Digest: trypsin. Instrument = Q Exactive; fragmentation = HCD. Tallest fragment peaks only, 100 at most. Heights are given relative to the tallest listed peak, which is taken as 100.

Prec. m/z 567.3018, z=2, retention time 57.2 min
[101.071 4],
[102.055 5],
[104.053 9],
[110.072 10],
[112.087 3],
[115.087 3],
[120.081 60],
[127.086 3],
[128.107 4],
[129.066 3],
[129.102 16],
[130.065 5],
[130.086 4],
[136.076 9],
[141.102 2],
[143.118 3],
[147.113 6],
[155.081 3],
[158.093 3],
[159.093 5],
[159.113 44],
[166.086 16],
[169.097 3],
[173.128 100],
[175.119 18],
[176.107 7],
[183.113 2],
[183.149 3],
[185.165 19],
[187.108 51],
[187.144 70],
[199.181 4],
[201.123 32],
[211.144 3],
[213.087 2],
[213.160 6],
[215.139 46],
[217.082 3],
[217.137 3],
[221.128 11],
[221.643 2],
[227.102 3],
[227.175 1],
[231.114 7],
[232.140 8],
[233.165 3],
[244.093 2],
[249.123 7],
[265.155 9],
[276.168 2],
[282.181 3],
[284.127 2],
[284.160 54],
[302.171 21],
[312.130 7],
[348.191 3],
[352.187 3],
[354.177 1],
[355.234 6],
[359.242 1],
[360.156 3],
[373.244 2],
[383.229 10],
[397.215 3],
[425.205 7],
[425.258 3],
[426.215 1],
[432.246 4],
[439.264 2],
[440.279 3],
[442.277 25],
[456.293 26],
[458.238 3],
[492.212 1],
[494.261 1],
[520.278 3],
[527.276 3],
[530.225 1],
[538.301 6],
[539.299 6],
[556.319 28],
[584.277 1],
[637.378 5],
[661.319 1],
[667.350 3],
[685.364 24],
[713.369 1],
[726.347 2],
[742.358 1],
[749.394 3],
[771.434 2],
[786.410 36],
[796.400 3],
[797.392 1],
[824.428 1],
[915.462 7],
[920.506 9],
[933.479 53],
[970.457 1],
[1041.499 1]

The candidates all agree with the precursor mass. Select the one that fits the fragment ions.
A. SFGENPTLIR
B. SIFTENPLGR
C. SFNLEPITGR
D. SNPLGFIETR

B; SIFTENPLGR. Totals of matched b and y ions: 1 for A, 9 for B, 2 for C and 2 for D.

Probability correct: 99%
Annotated peaks: y1 at 175.119; y2 at 232.140; y4 at 442.277; y5 at 556.319; y6 at 685.364; y7 at 786.410; y8 at 933.479; b2 at 201.123; b3 at 348.191; y1-NH3 at 158.093; y6-H2O at 667.350; y8-H2O at 915.462; y8-H2O²⁺ at 458.238; b2-H2O at 183.113; a2 at 173.128; int FTEN at 492.212; Imm-E at 102.055; Imm-R-NH3 at 112.087; Imm-F at 120.081